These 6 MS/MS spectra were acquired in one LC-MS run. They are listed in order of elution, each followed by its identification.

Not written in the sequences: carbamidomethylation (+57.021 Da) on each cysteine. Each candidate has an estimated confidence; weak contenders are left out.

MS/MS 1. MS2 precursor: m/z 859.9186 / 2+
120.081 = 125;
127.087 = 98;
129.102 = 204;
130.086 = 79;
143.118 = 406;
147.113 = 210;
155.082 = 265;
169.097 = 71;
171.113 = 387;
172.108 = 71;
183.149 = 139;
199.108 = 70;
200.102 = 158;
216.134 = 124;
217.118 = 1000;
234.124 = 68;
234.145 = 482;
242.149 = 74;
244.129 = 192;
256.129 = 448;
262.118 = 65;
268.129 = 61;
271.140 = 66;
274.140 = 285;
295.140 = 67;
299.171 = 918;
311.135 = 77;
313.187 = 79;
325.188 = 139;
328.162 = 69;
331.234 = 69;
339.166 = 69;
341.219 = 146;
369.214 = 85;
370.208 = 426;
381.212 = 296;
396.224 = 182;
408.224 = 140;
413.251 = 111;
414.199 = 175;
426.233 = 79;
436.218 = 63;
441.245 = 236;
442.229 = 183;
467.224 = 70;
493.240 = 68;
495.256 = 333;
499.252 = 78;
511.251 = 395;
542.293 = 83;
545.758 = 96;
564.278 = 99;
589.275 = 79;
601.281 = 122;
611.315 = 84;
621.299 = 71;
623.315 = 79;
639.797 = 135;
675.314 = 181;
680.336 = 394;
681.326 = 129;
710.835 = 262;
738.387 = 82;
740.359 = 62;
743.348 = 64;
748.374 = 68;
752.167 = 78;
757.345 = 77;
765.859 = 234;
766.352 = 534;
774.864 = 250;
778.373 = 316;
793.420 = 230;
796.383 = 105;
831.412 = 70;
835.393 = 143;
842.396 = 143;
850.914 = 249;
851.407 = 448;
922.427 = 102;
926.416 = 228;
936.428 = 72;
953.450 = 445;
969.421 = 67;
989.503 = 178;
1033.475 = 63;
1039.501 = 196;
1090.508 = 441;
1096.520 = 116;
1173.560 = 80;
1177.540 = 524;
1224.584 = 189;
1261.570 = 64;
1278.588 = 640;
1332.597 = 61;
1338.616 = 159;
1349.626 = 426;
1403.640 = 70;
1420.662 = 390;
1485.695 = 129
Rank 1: GIQAATSHCLGQNFSK (prob. 0.99)
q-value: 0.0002
Protein's organism: Phaffia rhodozyma
Peak labels: 120.081 = Imm-F; 129.102 = y1-H2O; 130.086 = y1-NH3; 143.118 = a2; 147.113 = y1; 171.113 = b2; 172.108 = QA-CO internal; 200.102 = QA internal; 216.134 = y2-H2O; 217.118 = y2-NH3; 234.124 = NF-CO internal; 234.145 = y2; 242.149 = IQ internal; 244.129 = AAT internal; 262.118 = NF internal; 271.140 = QAA internal; 299.171 = b3; 313.187 = IQA internal; 370.208 = b4; 381.212 = y3; 413.251 = a5; 441.245 = b5; 495.256 = y4; 511.251 = b10-H2O²⁺; 542.293 = b6; 545.758 = y9²⁺; 589.275 = y10²⁺; 611.315 = b7-H2O; 623.315 = y5; 639.797 = y11²⁺; 675.314 = y12²⁺; 680.336 = y6; 710.835 = y13²⁺; 743.348 = b14²⁺; 748.374 = b8-H2O; 765.859 = y14-H2O²⁺; 766.352 = y14-NH3²⁺; 774.864 = y14²⁺; 793.420 = y7; 831.412 = y15²⁺; 850.914 = p-H2O²⁺; 851.407 = p-NH3²⁺; 926.416 = b9; 936.428 = y8-NH3; 953.450 = y8; 1039.501 = b10; 1090.508 = y9; 1096.520 = b11; 1177.540 = y10; 1224.584 = b12; 1261.570 = y11-NH3; 1278.588 = y11; 1332.597 = y12-NH3; 1338.616 = b13; 1349.626 = y12; 1403.640 = y13-NH3; 1420.662 = y13; 1485.695 = b14

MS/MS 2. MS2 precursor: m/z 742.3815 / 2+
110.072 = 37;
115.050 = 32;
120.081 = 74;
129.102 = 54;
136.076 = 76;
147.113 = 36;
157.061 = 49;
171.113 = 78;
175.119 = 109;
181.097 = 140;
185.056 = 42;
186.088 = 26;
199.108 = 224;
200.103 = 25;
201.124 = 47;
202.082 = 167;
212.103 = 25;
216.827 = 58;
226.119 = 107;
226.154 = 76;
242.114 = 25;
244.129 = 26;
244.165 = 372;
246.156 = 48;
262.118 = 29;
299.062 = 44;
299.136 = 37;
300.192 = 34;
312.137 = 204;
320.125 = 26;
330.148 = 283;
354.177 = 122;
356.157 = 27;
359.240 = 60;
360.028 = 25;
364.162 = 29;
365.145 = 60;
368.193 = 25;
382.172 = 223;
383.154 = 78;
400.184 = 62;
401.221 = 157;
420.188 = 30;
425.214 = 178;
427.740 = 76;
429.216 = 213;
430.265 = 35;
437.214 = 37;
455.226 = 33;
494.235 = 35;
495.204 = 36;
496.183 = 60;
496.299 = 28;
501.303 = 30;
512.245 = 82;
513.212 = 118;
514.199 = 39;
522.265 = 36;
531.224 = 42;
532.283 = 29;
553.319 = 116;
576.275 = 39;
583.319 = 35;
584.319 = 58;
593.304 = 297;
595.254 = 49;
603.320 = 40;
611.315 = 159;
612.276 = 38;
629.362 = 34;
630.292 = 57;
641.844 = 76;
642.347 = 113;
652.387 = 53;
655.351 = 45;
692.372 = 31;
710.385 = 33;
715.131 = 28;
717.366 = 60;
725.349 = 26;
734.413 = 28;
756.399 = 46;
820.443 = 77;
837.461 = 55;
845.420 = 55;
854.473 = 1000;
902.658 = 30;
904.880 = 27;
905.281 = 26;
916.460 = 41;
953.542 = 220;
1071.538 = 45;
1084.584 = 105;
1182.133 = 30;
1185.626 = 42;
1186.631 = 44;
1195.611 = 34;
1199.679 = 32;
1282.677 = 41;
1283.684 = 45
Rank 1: SNPTMVPQQASVPK (prob. 0.99)
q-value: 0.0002
Protein's organism: Phaffia rhodozyma
Peak labels: 129.102 = y1-H2O; 147.113 = y1; 185.056 = b2-NH3; 202.082 = b2; 226.154 = y2-H2O; 244.165 = y2; 299.136 = b3; 312.137 = PTM-H2O internal; 330.148 = PTM internal; 354.177 = PQQ internal; 382.172 = b4-H2O; 383.154 = b4-NH3; 400.184 = b4; 425.214 = PQQA internal; 427.740 = y8²⁺; 429.216 = PTMV internal; 430.265 = y4; 501.303 = y5; 512.245 = PQQAS internal; 513.212 = b5-H2O; 514.199 = b5-NH3; 531.224 = b5; 584.319 = y11-H2O²⁺; 611.315 = PQQASV internal; 612.276 = b6-H2O; 629.362 = y6; 630.292 = b6; 641.844 = y12²⁺; 642.347 = y12²⁺ M+1; 854.473 = y8; 953.542 = y9; 1084.584 = y10; 1185.626 = y11; 1186.631 = y11 M+1; 1282.677 = y12; 1283.684 = y12 M+1

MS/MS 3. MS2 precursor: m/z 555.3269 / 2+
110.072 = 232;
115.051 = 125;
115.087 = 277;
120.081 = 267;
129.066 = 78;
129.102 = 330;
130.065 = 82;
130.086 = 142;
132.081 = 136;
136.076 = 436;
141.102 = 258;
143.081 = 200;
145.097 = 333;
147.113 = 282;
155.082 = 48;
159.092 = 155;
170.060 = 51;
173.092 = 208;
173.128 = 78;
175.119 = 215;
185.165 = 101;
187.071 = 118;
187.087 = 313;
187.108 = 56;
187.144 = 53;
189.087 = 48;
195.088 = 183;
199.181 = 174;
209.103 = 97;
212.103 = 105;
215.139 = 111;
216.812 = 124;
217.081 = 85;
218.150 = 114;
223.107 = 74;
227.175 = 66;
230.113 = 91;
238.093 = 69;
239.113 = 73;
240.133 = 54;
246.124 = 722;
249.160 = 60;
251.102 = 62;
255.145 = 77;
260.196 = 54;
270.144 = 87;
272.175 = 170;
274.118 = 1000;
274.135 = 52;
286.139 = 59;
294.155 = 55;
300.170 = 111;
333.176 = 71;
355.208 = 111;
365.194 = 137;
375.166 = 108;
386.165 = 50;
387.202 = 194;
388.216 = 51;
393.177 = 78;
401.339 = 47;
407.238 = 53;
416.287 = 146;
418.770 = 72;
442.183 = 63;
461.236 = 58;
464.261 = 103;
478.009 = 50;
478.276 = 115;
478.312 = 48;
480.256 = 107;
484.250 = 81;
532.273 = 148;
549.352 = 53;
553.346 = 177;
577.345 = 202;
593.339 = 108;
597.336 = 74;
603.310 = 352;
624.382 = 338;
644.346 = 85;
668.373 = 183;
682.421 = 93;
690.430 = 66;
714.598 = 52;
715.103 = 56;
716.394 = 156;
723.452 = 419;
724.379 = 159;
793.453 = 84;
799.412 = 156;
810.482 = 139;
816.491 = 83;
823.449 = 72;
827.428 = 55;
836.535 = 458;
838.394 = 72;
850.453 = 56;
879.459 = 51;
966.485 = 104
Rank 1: SWLVAHGVIK (prob. 0.99)
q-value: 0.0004
Protein's organism: Phaffia rhodozyma
Peak labels: 110.072 = Imm-H; 129.102 = y1-H2O; 130.086 = y1-NH3; 147.113 = y1; 159.092 = Imm-W; 246.124 = a2; 260.196 = y2; 274.118 = b2; 294.155 = HGV internal; 365.194 = VAHG internal; 387.202 = b3; 407.238 = HGVI internal; 416.287 = y4; 418.770 = y8²⁺; 553.346 = y5; 624.382 = y6; 723.452 = y7; 836.535 = y8; 850.453 = b8

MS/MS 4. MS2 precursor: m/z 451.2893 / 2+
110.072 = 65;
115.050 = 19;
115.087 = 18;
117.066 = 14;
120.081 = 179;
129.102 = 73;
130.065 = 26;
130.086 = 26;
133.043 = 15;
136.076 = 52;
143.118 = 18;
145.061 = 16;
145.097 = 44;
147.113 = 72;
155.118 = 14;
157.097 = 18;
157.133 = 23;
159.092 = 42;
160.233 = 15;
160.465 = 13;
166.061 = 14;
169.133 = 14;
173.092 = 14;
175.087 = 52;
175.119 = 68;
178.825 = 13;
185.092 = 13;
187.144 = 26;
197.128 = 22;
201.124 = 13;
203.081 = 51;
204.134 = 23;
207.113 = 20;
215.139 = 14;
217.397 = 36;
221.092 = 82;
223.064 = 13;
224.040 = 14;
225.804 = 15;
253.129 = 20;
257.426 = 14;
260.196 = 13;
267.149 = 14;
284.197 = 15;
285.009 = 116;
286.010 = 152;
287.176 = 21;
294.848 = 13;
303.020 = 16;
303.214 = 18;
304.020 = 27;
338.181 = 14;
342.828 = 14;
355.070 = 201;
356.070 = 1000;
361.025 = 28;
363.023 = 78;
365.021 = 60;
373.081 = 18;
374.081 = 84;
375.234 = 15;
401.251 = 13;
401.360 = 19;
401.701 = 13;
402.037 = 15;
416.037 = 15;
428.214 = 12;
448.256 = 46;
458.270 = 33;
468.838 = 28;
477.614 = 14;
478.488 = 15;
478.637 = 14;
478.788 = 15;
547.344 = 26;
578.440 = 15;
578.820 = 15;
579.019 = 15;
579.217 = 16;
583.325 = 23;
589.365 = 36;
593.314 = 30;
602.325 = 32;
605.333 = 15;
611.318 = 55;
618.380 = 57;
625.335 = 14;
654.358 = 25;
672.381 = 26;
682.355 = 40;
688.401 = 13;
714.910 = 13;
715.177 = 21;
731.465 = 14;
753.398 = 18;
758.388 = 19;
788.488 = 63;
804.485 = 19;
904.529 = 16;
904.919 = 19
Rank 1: LGLATSLVK (prob. 0.90)
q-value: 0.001
Protein's organism: Phaffia rhodozyma
Peak labels: 129.102 = y1-H2O; 130.086 = y1-NH3; 143.118 = a2; 147.113 = y1; 215.139 = y4-NH3²⁺; 284.197 = b3; 547.344 = y5; 618.380 = y6; 731.465 = y7; 788.488 = y8

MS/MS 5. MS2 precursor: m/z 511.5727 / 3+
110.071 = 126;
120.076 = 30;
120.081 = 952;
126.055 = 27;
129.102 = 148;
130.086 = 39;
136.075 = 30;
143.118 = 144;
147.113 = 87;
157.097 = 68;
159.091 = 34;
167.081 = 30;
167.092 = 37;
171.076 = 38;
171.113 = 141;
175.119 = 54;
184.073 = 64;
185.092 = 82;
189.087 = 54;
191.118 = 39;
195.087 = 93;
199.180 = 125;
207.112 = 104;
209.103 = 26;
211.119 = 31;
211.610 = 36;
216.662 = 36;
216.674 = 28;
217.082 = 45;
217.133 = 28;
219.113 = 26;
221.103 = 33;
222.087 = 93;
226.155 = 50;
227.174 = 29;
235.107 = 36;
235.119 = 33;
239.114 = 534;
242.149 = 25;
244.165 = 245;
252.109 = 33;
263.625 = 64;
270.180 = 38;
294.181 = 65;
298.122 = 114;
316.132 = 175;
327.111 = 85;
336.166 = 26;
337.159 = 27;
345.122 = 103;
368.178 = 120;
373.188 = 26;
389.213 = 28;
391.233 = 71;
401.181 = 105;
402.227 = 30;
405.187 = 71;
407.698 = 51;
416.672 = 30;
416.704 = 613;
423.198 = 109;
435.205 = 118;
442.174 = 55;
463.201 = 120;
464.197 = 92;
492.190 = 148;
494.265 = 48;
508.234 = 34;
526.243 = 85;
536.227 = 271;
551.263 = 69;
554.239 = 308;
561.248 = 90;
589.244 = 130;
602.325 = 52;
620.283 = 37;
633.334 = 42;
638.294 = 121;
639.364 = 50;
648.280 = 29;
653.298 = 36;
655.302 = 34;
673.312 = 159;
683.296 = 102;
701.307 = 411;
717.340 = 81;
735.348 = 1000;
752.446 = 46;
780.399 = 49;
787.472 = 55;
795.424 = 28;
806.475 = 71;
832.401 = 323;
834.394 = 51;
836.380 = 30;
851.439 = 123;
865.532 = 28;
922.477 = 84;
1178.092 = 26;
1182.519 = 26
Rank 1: THPSMFPPSCFPK (prob. 0.99)
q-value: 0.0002
Protein's organism: Phaffia rhodozyma
Peak labels: 110.071 = Imm-H; 120.081 = Imm-F; 129.102 = y1-H2O; 130.086 = y1-NH3; 147.113 = y1; 157.097 = PS-CO internal; 167.081 = PS-H2O internal; 185.092 = PS internal; 211.119 = a2; 221.103 = b2-H2O; 226.155 = y2-H2O; 235.119 = HP internal; 239.114 = b2; 244.165 = y2; 298.122 = PSM-H2O internal; 316.132 = PSM internal; 327.111 = PSC-H2O internal; 336.166 = b3; 345.122 = PSC internal; 368.178 = y6²⁺; 391.233 = y3; 405.187 = b4-H2O; 407.698 = y7-H2O²⁺; 416.704 = y7²⁺; 423.198 = b4; 442.174 = PPSC internal; 463.201 = PSMF internal; 492.190 = PSCF internal; 526.243 = a5; 536.227 = b5-H2O; 551.263 = y4; 554.239 = b5; 589.244 = PPSCF internal; 620.283 = y5-H2O; 638.294 = y5; 673.312 = a6; 683.296 = b6-H2O; 701.307 = b6; 717.340 = y6-H2O; 735.348 = y6; 832.401 = y7

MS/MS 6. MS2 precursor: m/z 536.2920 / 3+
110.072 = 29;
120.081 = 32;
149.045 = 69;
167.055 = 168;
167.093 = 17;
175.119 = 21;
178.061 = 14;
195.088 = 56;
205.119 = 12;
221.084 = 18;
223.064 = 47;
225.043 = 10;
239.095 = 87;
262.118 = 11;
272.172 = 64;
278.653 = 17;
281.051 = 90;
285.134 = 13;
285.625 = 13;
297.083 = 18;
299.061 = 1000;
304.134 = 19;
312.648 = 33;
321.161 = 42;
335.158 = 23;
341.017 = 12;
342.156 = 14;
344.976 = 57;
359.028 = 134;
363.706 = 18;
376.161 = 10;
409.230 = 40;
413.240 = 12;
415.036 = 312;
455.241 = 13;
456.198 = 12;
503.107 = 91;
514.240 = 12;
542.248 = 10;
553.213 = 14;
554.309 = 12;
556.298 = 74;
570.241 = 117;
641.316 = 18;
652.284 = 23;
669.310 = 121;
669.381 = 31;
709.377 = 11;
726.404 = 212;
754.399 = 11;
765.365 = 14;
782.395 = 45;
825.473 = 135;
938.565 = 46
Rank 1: GHFNNVLVGLFHPR (prob. 0.99)
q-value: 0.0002
Protein's organism: Phaffia rhodozyma
Peak labels: 110.072 = Imm-H; 120.081 = Imm-F; 167.093 = a2; 175.119 = y1; 195.088 = b2; 205.119 = y3²⁺; 272.172 = y2; 278.653 = y4²⁺; 285.625 = b5²⁺; 335.158 = b6²⁺; 342.156 = b3; 363.706 = y6²⁺; 376.161 = FNN internal; 409.230 = y3; 413.240 = y7²⁺; 455.241 = GLFH internal; 456.198 = b4; 542.248 = a5; 553.213 = b5-NH3; 556.298 = y4; 570.241 = b5; 641.316 = a6; 652.284 = b6-NH3; 669.310 = b6; 669.381 = y5; 709.377 = y6-NH3; 726.404 = y6; 754.399 = a7; 765.365 = b7-NH3; 782.395 = b7; 825.473 = y7; 938.565 = y8

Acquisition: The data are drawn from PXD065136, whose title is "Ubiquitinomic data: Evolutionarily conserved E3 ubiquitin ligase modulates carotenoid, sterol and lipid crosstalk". Source species: Phaffia rhodozyma. The sample: strain: CBS 6938; genotype: wild type; material: cells; time: 12 h culture; extract: K-ε-GG ubiquitin remnant peptide enrichment. Protease used: trypsin. How were the spectra acquired? On Q Exactive HF-X, using HCD.